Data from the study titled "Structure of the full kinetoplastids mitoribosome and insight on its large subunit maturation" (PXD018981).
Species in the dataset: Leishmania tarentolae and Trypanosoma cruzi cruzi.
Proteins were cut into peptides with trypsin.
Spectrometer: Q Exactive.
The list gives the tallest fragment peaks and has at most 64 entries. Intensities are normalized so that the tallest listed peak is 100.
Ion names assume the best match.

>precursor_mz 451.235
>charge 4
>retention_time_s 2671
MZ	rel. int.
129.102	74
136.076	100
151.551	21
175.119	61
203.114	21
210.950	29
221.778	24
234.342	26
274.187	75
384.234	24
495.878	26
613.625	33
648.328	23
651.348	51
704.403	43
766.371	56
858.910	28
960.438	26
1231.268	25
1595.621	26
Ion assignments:
129.10	b2++
175.12	y1+
274.19	y2+
651.35	y5+
766.37	y6+
Peptide: KKEVTAGQGHDFTEVR
Assignment confidence: 0.90
Formula: C77H124N24O26
Calculated mass: 1800.9119 Da